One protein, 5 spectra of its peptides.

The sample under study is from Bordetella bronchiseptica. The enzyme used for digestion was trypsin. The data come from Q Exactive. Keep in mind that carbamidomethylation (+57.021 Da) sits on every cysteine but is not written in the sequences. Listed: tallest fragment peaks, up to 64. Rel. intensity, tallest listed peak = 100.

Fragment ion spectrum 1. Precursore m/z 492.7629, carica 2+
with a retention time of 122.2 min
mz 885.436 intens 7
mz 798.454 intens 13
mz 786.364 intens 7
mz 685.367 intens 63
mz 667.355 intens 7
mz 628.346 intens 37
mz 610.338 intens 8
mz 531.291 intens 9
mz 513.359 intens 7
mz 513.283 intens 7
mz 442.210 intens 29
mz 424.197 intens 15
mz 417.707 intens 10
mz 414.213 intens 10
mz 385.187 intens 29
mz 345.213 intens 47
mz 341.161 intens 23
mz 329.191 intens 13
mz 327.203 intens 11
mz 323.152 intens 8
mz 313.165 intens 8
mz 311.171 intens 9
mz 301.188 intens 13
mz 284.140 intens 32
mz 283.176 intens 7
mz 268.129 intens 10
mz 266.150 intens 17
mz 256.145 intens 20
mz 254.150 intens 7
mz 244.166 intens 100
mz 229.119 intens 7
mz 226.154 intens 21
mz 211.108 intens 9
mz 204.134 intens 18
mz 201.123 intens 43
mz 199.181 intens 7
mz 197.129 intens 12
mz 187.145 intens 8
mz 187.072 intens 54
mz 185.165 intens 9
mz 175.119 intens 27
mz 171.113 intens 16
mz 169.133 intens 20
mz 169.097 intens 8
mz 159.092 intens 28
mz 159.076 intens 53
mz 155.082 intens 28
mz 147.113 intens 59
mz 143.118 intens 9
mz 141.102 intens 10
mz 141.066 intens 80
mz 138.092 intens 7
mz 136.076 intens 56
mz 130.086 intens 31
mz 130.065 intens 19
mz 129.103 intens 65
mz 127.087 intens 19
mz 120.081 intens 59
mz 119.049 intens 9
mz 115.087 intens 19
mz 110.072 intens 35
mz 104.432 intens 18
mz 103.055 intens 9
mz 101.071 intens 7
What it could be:
  ADLGPWTPK (confidence 99%)
Fragment assignments:
| m/z | ion |
|---|---|
| 129.103 | y(1)-H2O |
| 130.086 | y(1)-NH3 |
| 147.113 | y(1) |
| 159.076 | a(2) |
| 159.092 | Imm-W |
| 187.072 | b(2) |
| 226.154 | y(2)-H2O |
| 244.166 | y(2) |
| 266.150 | y(4)^2 |
| 327.203 | y(3)-H2O |
| 341.161 | int(GPW) |
| 345.213 | y(3) |
| 385.187 | int(PWT) |
| 442.210 | int(GPWT) |
| 513.283 | y(4)-H2O |
| 531.291 | y(4) |
| 610.338 | y(5)-H2O |
| 628.346 | y(5) |
| 667.355 | y(6)-H2O |
| 685.367 | y(6) |
| 798.454 | y(7) |

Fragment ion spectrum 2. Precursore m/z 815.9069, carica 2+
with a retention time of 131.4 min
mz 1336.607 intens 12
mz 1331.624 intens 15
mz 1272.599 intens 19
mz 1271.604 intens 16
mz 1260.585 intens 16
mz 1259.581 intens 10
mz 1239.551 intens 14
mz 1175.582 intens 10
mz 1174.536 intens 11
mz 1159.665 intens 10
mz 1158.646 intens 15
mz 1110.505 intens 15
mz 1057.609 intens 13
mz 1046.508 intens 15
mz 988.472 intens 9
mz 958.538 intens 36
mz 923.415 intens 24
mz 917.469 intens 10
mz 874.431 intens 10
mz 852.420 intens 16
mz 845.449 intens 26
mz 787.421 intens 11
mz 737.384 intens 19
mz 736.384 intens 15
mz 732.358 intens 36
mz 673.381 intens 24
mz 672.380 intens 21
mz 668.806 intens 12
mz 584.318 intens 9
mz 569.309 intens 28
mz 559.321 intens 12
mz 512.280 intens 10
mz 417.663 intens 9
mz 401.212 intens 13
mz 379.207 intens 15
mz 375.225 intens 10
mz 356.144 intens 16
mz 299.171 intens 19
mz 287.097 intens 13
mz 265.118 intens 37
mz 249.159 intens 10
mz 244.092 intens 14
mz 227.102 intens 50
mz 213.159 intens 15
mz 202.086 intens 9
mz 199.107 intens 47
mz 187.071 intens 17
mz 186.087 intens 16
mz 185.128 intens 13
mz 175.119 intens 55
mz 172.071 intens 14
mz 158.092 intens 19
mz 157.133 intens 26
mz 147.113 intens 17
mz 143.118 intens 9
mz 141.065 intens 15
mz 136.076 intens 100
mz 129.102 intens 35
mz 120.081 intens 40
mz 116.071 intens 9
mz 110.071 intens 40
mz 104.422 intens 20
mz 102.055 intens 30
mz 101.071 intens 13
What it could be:
  ADNGDTVLLYGHLDK (confidence 99%)
Fragment assignments:
| m/z | ion |
|---|---|
| 110.071 | Imm-H |
| 129.102 | y(1)-H2O |
| 136.076 | Imm-Y |
| 147.113 | y(1) |
| 187.071 | b(2) |
| 287.097 | int(DNG) |
| 375.225 | y(3) |
| 512.280 | y(4) |
| 569.309 | y(5) |
| 732.358 | y(6) |
| 845.449 | y(7) |
| 958.538 | y(8) |
| 1057.609 | y(9) |
| 1158.646 | y(10) |
| 1239.551 | b(12)-NH3 |

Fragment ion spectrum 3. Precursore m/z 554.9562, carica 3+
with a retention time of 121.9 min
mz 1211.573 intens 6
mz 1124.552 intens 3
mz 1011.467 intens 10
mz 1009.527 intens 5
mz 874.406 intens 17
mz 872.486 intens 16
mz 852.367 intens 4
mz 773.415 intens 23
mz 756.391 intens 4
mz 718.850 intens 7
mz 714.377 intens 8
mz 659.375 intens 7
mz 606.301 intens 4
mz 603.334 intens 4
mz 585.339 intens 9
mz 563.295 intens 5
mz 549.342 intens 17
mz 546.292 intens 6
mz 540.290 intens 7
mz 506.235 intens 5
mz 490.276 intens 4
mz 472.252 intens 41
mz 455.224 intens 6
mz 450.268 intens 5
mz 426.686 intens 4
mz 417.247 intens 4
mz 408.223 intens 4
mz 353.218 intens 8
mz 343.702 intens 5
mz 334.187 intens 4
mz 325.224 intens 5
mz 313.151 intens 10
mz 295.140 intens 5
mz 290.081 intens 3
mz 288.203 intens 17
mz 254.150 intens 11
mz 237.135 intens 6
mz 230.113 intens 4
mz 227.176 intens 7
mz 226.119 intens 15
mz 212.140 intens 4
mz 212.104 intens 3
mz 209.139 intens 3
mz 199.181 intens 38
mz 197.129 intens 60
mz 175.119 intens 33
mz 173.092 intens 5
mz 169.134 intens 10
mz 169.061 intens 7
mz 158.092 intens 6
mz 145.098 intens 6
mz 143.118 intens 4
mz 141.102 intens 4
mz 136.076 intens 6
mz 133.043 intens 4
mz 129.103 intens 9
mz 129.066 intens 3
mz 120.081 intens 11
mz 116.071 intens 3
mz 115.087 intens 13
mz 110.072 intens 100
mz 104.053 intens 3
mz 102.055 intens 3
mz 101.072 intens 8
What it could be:
  LLPQSLHCEIPAER (confidence 90%)
Fragment assignments:
| m/z | ion |
|---|---|
| 101.072 | Imm-Q |
| 102.055 | Imm-E |
| 110.072 | Imm-H |
| 133.043 | Imm-C(cam) |
| 158.092 | y(1)-NH3 |
| 175.119 | y(1) |
| 199.181 | a(2) |
| 226.119 | int(PQ) |
| 227.176 | b(2) |
| 290.081 | int(CE) |
| 295.140 | int(PQS-H2O) |
| 313.151 | int(PQS) |
| 455.224 | y(4)-NH3 |
| 472.252 | y(4) |
| 506.235 | y(8)^2 |
| 563.295 | int(PQSLH) |
| 585.339 | y(5) |
| 606.301 | y(10)^2 |
| 714.377 | y(6) |
| 718.850 | y(12)^2 |
| 874.406 | y(7) |
| 1011.467 | y(8) |
| 1124.552 | y(9) |
| 1211.573 | y(10) |

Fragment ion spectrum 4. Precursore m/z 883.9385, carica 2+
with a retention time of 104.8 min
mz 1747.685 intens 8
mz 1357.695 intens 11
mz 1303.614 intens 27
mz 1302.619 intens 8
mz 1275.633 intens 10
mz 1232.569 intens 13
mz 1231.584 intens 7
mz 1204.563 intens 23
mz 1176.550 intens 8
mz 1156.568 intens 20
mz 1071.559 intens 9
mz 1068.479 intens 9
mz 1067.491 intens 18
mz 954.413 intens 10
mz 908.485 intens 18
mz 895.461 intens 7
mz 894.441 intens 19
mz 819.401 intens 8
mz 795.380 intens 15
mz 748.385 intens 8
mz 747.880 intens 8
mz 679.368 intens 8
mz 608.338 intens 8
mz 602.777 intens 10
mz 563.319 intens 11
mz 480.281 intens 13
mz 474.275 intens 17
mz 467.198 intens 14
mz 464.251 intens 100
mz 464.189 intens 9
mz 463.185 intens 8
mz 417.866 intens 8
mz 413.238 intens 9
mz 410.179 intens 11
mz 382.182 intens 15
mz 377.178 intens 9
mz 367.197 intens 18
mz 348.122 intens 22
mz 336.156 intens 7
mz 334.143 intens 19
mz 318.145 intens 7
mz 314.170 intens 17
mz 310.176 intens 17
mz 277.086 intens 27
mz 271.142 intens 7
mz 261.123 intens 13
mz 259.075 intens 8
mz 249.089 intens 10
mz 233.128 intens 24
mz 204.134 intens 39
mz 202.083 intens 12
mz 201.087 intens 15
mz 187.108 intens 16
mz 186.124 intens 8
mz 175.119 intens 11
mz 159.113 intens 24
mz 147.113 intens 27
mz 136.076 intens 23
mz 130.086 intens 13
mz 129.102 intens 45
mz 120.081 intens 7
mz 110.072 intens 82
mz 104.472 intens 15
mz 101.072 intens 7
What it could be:
  SNAHGPNEFLHVPYGK (confidence 99%)
Fragment assignments:
| m/z | ion |
|---|---|
| 110.072 | Imm-H |
| 120.081 | Imm-F |
| 129.102 | y(1)-H2O |
| 130.086 | y(1)-NH3 |
| 136.076 | Imm-Y |
| 147.113 | y(1) |
| 186.124 | y(2)-H2O |
| 187.108 | y(2)-NH3 |
| 202.083 | b(2) |
| 204.134 | y(2) |
| 233.128 | int(PY-CO) |
| 261.123 | int(PY) |
| 318.145 | int(PYG) |
| 367.197 | y(3) |
| 382.182 | a(4) |
| 410.179 | b(4) |
| 464.251 | y(4) |
| 467.198 | b(5) |
| 563.319 | y(5) |
| 602.777 | b(11)^2 |
| 747.880 | y(13)^2 |
| 748.385 | y(13)^2+i |
| 954.413 | b(9) |
| 1067.491 | b(10) |
| 1071.559 | y(9)-H2O |
| 1303.614 | b(12) |
| 1357.695 | y(12) |
Apparently also in the isolation window: SVM[Oxidation]EACYTQAQAVYK/2 at m/z 882.90, with y(2) 310.176, b(3) 334.143, b(4) 463.185, y(4) 480.281, y(5) 608.338, y(8) 908.485, y(10) 1231.584, y(11) 1302.619

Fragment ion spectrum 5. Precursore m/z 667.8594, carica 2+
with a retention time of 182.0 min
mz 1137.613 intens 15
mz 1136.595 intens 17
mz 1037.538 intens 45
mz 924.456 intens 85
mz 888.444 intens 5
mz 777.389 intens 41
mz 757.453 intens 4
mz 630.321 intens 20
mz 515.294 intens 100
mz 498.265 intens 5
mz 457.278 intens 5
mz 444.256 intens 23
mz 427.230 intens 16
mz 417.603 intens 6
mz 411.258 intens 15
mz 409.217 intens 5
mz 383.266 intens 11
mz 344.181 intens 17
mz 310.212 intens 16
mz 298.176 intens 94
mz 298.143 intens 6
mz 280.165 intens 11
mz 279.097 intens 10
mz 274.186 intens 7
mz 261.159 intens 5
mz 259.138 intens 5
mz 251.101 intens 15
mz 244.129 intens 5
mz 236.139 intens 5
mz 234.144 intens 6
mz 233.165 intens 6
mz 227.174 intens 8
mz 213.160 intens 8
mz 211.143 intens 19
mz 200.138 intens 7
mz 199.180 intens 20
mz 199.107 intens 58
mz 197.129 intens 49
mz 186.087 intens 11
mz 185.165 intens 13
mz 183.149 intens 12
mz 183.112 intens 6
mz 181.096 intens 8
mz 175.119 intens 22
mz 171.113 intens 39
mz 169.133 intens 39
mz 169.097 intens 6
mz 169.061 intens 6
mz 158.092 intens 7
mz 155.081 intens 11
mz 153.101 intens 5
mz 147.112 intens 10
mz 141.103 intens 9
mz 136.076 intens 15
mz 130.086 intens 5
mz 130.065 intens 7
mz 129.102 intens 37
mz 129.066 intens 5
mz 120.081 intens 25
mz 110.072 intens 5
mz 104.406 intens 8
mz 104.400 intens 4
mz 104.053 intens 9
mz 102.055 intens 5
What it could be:
  TPVIFFDAPATR (confidence 99%)
Fragment assignments:
| m/z | ion |
|---|---|
| 120.081 | Imm-F |
| 141.103 | int(AP-CO) |
| 158.092 | y(1)-NH3 |
| 169.097 | int(AP) |
| 169.133 | int(PV-CO) |
| 171.113 | a(2) |
| 175.119 | y(1) |
| 181.096 | b(2)-H2O |
| 185.165 | int(VI-CO) |
| 197.129 | int(PV) |
| 199.107 | b(2) |
| 213.160 | int(VI) |
| 233.165 | int(IF-CO) |
| 259.138 | y(2)-NH3 |
| 261.159 | int(IF) |
| 280.165 | b(3)-H2O |
| 298.176 | b(3) |
| 310.212 | int(PVI) |
| 383.266 | a(4) |
| 411.258 | b(4) |
| 427.230 | y(4)-NH3 |
| 444.256 | y(4) |
| 457.278 | int(PVIF) |
| 498.265 | y(5)-NH3 |
| 515.294 | y(5) |
| 630.321 | y(6) |
| 777.389 | y(7) |
| 924.456 | y(8) |
| 1037.538 | y(9) |

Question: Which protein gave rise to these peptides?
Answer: Peptidase dimerization domain protein (L490_2099, A0ABR4REK4).

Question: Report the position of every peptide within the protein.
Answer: TPVIFFDAPATR (88-99), ADNGDTVLLYGHLDK (100-114), ADLGPWTPK (123-131), LLPQSLHCEIPAER (268-281), SNAHGPNEFLHVPYGK (459-474).

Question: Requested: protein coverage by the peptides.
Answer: 13% (66 of 490 residues).